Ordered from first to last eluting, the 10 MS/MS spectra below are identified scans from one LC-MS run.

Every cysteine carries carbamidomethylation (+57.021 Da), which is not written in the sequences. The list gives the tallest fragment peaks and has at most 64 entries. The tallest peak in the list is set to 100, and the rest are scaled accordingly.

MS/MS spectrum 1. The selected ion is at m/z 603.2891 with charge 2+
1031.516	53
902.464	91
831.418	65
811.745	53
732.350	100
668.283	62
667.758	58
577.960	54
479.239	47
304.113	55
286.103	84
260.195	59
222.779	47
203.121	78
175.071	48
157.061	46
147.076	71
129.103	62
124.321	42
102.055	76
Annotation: 102.055 [imm. E] | 129.103 [y1-H2O] | 147.076 [a2] | 157.061 [b2-H2O] | 175.071 [b2] | 286.103 [b3-H2O] | 304.113 [b3] | 732.350 [y6] | 831.418 [y7] | 902.464 [y8]
Sequence: SSEAVEEVNNK
Match probability: 0.90
Close rivals: none
PTMs: none | Calculated mass: 1204.5572 Da | Bond coverage: 4 of 10 | From protein: Uncharacterized protein (LOC112275912, A0A2K1IJ93) | Residues: 208-218 | Observed mass: 1204.564 Da

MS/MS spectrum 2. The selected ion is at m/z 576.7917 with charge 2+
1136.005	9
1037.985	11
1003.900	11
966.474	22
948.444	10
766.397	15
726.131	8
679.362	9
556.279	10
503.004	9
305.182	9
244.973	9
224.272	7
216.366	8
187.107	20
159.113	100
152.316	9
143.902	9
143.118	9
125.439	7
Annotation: 159.113 [a2] | 187.107 [b2] | 305.182 [y3] | 679.362 [y7] | 766.397 [y8] | 966.474 [y10]
Sequence: SVAESSSSIASK
Match probability: 0.90
Close rivals: none
PTMs: none | Calculated mass: 1151.5670 Da | Bond coverage: 4 of 11 | From protein: Uncharacterized protein (LOC112291606, A0A2K1JIU1) | Residues: 223-234 | Observed mass: 1151.569 Da

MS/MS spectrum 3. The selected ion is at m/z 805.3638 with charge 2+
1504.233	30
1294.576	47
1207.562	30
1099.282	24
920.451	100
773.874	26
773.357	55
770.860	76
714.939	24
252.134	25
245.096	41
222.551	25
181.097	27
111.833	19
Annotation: 181.097 [b2-CH4SO] | 245.096 [b2] | 252.134 [b3-CH4SO] | 773.357 [parent-CH4SO++] | 920.451 [y8] | 1207.562 [y11] | 1294.576 [y12]
Sequence: M[Oxidation]PASDTAPTSEYAPR
Match probability: 0.90
Close rivals: none
PTMs: oxidation on M1 | Calculated mass: 1608.7090 Da | Bond coverage: 4 of 14 | From protein: Reticulon-like protein (LOC112279908, A9TWT4) | Residues: 22-36 | Observed mass: 1608.713 Da

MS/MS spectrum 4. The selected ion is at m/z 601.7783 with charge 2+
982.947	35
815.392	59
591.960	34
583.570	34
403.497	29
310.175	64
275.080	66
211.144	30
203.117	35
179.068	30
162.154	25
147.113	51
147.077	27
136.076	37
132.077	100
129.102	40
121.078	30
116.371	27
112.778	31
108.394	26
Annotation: 129.102 [y1-H2O] | 136.076 [imm. Y] | 147.113 [y1] | 275.080 [b2] | 310.175 [y2] | 815.392 [y6]
Sequence: NCIENYVYK
Match probability: 0.99
Close rivals: none
PTMs: only the fixed ones | Calculated mass: 1201.5438 Da | Bond coverage: 4 of 8 | From protein: Small ribosomal subunit protein uS3c (rps3, Q6YXK8) | Residues: 41-49 | Observed mass: 1201.542 Da

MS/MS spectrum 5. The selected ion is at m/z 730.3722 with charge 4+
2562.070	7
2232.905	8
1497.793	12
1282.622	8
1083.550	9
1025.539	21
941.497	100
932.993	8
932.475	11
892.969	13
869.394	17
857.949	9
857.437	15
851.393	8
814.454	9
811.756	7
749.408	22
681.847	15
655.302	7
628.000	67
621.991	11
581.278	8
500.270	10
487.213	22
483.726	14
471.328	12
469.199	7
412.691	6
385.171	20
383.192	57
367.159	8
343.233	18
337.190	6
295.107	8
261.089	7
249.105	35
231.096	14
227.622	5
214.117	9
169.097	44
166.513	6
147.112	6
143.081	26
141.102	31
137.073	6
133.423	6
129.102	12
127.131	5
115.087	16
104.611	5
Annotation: 115.087 [a2] | 129.102 [y1-H2O] | 141.102 [internal AP-CO] | 143.081 [b2] | 147.112 [y1] | 169.097 [internal AP] | 214.117 [b3] | 231.096 [internal ET] | 343.233 [y3] | 383.192 [internal PAVD] | 385.171 [internal PASE] | 469.199 [b6-H2O] | 471.328 [y4] | 487.213 [b6] | 628.000 [y17+++] | 655.302 [b8] | 749.408 [y13++] | 814.454 [y7] | 851.393 [b10-H2O] | 857.437 [y15++] | 869.394 [b10] | 892.969 [y16++] | 932.475 [y17-H2O++] | 932.993 [y17-NH3++] | 941.497 [y17++] | 1025.539 [y19++] | 1497.793 [y13]
Sequence: AAADSAPAVDPAPASEPVEETKVDEKPVK
Match probability: 0.90
Close rivals: none
PTMs: none | Calculated mass: 2917.4557 Da | Bond coverage: 13 of 28 | From protein: H15 domain-containing protein (LOC112282747, A9SF83) | Residues: 2-30 | Observed mass: 2917.460 Da

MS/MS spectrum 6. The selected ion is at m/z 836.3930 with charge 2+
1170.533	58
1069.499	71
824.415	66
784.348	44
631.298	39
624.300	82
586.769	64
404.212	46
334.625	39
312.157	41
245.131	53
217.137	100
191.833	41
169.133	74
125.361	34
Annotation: 217.137 [a2] | 245.131 [b2] | 404.212 [y4] | 624.300 [y6] | 824.415 [y8] | 1069.499 [y10] | 1170.533 [y11]
Sequence: LMEQTNMSIGYDAAK
Match probability: 0.90
Close rivals: none
PTMs: none | Calculated mass: 1670.7644 Da | Bond coverage: 6 of 14 | From protein: Uncharacterized protein (LOC112277874, A9T1C2) | Residues: 499-513 | Observed mass: 1670.771 Da

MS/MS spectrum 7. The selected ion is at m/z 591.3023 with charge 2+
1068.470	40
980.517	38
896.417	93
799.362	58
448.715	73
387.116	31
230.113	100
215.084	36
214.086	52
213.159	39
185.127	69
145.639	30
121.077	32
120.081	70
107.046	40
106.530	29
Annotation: 120.081 [imm. F] | 185.127 [b2] | 448.715 [y8++] | 799.362 [y7] | 896.417 [y8]
Sequence: IATPDGGFFTR
Match probability: 0.90
Close rivals: none
PTMs: none | Calculated mass: 1180.5877 Da | Bond coverage: 3 of 10 | From protein: VDE lipocalin domain-containing protein (LOC112279974, A0A2K1KUF6) | Residues: 285-295 | Observed mass: 1180.590 Da

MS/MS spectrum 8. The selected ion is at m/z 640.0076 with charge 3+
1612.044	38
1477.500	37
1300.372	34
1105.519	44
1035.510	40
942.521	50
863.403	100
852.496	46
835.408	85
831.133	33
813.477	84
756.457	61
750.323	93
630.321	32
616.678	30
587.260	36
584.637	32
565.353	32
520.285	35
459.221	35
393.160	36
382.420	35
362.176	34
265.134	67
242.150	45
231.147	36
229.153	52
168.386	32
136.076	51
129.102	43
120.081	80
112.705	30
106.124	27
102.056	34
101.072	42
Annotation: 101.072 [imm. Q] | 102.056 [imm. E] | 129.102 [y1-H2O] | 136.076 [imm. Y] | 587.260 [b4] | 750.323 [b5] | 756.457 [y7] | 813.477 [y8] | 835.408 [a6] | 863.403 [b6] | 942.521 [y9] | 1105.519 [b8]
Sequence: WRDEYILEGPQASLLK
Match probability: 0.90
Close rivals: none
PTMs: none | Calculated mass: 1916.9996 Da | Bond coverage: 6 of 15 | From protein: Photolyase/cryptochrome alpha/beta domain-containing protein (LOC112280026, A0A2K1KTM8) | Residues: 346-361 | Observed mass: 1917.001 Da

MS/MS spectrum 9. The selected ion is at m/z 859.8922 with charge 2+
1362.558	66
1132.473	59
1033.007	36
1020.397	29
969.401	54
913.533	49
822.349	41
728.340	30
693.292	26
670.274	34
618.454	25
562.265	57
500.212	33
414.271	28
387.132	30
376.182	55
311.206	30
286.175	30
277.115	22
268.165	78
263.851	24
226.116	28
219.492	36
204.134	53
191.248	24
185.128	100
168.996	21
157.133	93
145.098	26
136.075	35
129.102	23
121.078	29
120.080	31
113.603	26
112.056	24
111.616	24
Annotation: 120.080 [imm. F] | 129.102 [y1-H2O] | 136.075 [imm. Y] | 157.133 [a2] | 185.128 [b2] | 204.134 [y2] | 268.165 [b3-H2O] | 286.175 [b3] | 376.182 [y4] | 562.265 [y5] | 693.292 [y6] | 822.349 [y7] | 969.401 [y8] | 1132.473 [y9] | 1362.558 [y11]
Sequence: ALTATEYFEMWGDGK
Match probability: 0.99
Close rivals: none
PTMs: none | Calculated mass: 1717.7658 Da | Bond coverage: 10 of 14 | Observed mass: 1717.770 Da

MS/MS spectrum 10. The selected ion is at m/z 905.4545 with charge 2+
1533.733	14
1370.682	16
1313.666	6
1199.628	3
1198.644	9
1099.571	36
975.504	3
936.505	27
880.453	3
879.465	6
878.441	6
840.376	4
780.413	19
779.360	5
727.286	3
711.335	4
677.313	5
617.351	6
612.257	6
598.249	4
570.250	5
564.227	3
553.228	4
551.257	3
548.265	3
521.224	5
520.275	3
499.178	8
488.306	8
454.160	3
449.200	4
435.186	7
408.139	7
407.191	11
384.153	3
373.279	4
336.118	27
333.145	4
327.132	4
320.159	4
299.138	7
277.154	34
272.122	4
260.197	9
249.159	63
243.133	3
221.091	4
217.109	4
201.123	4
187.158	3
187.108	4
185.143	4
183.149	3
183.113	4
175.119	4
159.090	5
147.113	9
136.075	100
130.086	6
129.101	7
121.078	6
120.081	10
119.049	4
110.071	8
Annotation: 129.101 [y1-H2O] | 130.086 [y1-NH3] | 136.075 [imm. Y] | 147.113 [y1] | 221.091 [internal YG] | 249.159 [a2] | 260.197 [y2] | 272.122 [internal GDV] | 277.154 [b2] | 299.138 [internal YY-CO] | 320.159 [internal VYG] | 327.132 [internal YY] | 336.118 [internal YGD] | 373.279 [y3] | 384.153 [internal YYG] | 408.139 [internal YED] | 435.186 [internal YGDV] | 449.200 [internal GVYE] | 488.306 [y4] | 499.178 [internal YYGD] | 521.224 [internal YEDI] | 612.257 [b5] | 617.351 [y5] | 711.335 [b6] | 780.413 [y6] | 879.465 [y7] | 936.505 [y8] | 1099.571 [y9] | 1198.644 [y10] | 1313.666 [y11] | 1370.682 [y12] | 1533.733 [y13]
Sequence: LYYGDVYGVYEDILK
Match probability: 0.99
Close rivals: none
PTMs: none | Calculated mass: 1808.8873 Da | Bond coverage: 13 of 14 | From protein: GDSL esterase/lipase (LOC112274425, A9T7R2) | Residues: 303-317 | Observed mass: 1808.894 Da

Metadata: The sample was taken from Physcomitrium patens. The sample: material: protonema; treatment: high light; time: 1 h; mixed genotypes: wild type background (plastid roGFP2 sensor line) and gr1 knockout. The digestion used trypsin. Instrument = Q Exactive; fragmentation = HCD.